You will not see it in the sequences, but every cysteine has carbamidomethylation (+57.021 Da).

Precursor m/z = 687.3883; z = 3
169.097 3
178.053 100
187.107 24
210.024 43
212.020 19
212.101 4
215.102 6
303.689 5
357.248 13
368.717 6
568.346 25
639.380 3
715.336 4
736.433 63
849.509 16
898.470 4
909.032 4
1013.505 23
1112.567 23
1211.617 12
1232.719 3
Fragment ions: y3 357.248, y5 568.346, y6 639.380, y7 736.433, y7 2+ 368.717, y8 849.509, y12 1232.719, b2 215.102, b6 715.336, b9 1013.505, b10 1112.567, a2 187.107, int(PA) 169.097, int(PN) 212.101
Rank 1: DVSLYHIGQVVLPAPNPLK
Est. probability: 99%
Mods: none | Elemental formula: C96H154N24O26 | Calculated mass: 2059.1466 Da | Bonds covered: 10 of 18 | Protein match: Phenylalanine--tRNA ligase beta subunit (pheT, A0A9R0UB49) | Taxon: Amycolatopsis mediterranei | Neutral mass: 2059.143 Da

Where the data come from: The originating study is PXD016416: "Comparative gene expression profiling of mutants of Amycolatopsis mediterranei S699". The sample material stems from Amycolatopsis mediterranei S699. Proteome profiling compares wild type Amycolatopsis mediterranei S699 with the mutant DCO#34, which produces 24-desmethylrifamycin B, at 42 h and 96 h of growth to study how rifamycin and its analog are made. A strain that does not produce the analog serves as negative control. Sample conditions: material: cells. Digestion of the proteins employed trypsin. Mass spectrometer: Q Exactive.